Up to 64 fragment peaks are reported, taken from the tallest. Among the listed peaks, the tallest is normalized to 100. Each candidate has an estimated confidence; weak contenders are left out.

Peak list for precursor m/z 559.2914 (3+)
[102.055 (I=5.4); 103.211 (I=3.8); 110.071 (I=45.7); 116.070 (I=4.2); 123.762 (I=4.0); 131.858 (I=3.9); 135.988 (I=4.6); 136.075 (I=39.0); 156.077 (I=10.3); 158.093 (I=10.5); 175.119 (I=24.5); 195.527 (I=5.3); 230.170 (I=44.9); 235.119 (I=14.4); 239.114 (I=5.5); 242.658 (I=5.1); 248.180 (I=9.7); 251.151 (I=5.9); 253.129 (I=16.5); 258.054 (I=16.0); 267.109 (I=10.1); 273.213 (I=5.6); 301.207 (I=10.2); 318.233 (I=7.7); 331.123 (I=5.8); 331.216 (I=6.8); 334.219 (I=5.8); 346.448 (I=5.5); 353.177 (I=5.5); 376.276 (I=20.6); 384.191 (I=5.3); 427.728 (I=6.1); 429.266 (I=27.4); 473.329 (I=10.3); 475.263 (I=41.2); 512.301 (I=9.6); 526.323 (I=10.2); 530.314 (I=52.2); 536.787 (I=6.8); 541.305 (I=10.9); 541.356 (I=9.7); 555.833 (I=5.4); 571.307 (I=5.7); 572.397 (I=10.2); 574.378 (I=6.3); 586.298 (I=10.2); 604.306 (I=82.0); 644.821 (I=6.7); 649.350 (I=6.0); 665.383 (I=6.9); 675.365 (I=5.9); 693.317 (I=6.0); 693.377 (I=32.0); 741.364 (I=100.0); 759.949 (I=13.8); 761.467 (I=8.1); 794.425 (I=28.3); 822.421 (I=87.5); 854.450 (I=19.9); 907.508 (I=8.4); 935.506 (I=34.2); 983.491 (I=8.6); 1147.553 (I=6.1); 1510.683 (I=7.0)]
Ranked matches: {"(+229.16)-AQTYELHESNVR": "99%"}
Modifications: a TMT 6/10/11-plex tag on the N-terminus; Molecular formula: C69[13C]4H115N20[15N]O24; Monoisotopic mass: 1674.8528 Da; Precursor error: -0.3 ppm; Intensity explained: 74%; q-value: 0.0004; Source protein: Septin 10 (SEPTIN10, A0A8C0S848); Species: Canis lupus; Neutral mass: 1674.852 Da; Order taken from the database: N10-V11
Peak labels: imm E (102.06), imm H (110.07), imm Y (136.08), y1-NH3 (158.09), y1 (175.12), intact tag (230.17), internal HE-CO (239.11), internal LH (251.15), internal HE (267.11), a1 (273.21), b1 (301.21), internal ESN (331.12), y7++ (427.73), b2 (429.27), y4 (475.26), b3-H2O (512.30), b3 (530.31), b7++ (536.79), y5-H2O (586.30), y5 (604.31), b9++ (644.82), a4 (665.38), b4-H2O (675.37), b4 (693.38), y6 (741.36), a5 (794.43), b5 (822.42), y7 (854.45), a6 (907.51), b6 (935.51), y8 (983.49)

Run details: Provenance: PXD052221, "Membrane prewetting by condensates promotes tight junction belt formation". In terms of species, the sample is from Canis lupus familiaris. Time-resolved APEX2 proximity proteomics of ZO-1 in MDCK-II cells after a calcium switch, to follow how tight junction composition changes during belt assembly. Samples are compared with the calcium-depleted state (time zero) using TMT10plex labelling. Conditions of this sample: strain: MDCK-II. The sample was digested using trypsin. The spectra were recorded on Orbitrap Fusion Lumos.